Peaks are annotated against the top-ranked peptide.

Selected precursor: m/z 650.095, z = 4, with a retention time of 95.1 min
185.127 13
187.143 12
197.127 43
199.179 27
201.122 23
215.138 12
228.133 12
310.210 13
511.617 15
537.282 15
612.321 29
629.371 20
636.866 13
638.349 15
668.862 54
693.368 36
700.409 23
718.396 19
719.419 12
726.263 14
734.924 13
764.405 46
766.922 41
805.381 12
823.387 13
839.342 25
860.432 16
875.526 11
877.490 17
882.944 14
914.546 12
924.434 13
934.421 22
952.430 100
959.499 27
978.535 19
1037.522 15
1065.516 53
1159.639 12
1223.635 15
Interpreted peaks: 537.282 [y4], 693.368 [y6], 764.405 [y7], 877.490 [y8], 978.535 [y9], 1223.635 [y12], 612.321 [y12(2+)], 668.862 [y13(2+)], 718.396 [y14(2+)], 766.922 [y15(2+)], 511.617 [y15(3+)], 823.387 [b8], 952.430 [b9], 1065.516 [b10], 629.371 [y6-CH4SO], 700.409 [y7-CH4SO], 1159.639 [y12-CH4SO], 636.866 [y13-CH4SO(2+)], 734.924 [y15-CH4SO(2+)], 805.381 [b8-H2O], 934.421 [b9-H2O], 199.179 [a2], 924.434 [a9], 1037.522 [a10], 185.127 [IA internal], 187.143 [TI-CO internal], 197.127 [PV internal], 201.122 [LS internal], 215.138 [TI internal], 228.133 [AGV internal], 310.210 [LPV internal]
Interpretation: IIGEHGDTELPVLSSATIAGVSM(+15.99)RK
Probability: 0.90
Monoisotopic mass: 2596.3531 Da
Matched intensity: 84%
Cleavages seen: 11 of 24

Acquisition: Cleavage enzyme: trypsin. The peptide ions were fragmented by HCD; the mass spectrometer was Q Exactive Plus.